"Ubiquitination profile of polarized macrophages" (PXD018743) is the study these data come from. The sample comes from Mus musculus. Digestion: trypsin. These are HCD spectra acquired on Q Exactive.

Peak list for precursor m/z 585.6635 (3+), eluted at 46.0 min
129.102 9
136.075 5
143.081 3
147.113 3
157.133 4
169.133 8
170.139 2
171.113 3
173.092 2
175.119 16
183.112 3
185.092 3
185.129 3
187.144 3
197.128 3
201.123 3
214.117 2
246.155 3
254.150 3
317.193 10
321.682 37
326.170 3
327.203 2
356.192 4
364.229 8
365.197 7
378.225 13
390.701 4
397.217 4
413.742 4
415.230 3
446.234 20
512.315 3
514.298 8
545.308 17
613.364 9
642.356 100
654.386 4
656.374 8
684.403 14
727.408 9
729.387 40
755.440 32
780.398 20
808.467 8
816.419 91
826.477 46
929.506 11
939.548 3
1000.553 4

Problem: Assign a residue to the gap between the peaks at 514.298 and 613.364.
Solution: The separation is 99.066, consistent with valine (V) at residue mass 99.068.

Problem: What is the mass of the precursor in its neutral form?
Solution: Subtract 1.00728 from the m/z and multiply the result by 3: 1753.969 Da.

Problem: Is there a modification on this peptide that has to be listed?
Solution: Yes, the peptide has a diglycine remnant of ubiquitin on K3.

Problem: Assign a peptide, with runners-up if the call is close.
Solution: ATK[+114.0429]VVAAALSSPVEAAR
Estimated probability: 99%

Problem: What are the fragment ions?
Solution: {"143.081": "internal-AA", "157.133": "internal-AL-28", "169.133": "internal-PV-28", "171.113": "internal-VA", "173.092": "b2", "175.119": "y1", "183.112": "internal-LS-18", "185.092": "internal-SP", "185.129": "internal-AL", "197.128": "internal-PV", "201.123": "internal-LS", "214.117": "internal-AAA", "246.155": "y2", "317.193": "y3", "321.682": "y6(2+)", "326.170": "internal-PVE", "327.203": "internal-AAAL", "356.192": "y7-18(2+)", "365.197": "y7(2+)", "378.225": "b7(2+)", "397.217": "b3-18", "413.742": "b8(2+)", "415.230": "b3", "446.234": "y4", "512.315": "internal-K[+114.0429]VVA", "514.298": "b4", "545.308": "y5", "613.364": "b5", "642.356": "y6", "684.403": "b6", "729.387": "y7", "755.440": "b7", "808.467": "b8-18", "816.419": "y8", "826.477": "b8", "929.506": "y9"}

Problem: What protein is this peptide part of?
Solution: Putative gag-pol protein (gag-pol, A0A346I7J8), residues 750 to 766 (other genes whose proteins hold it: 7).

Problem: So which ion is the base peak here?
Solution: m/z 642.356 is identified as y6, representing the last 6 residues (PVEAAR), charge 1+.

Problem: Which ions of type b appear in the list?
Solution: b2, b3, b4, b5, b6, b7 and b8.

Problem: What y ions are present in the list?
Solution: y1, y2, y3, y4, y5, y6, y7, y8 and y9.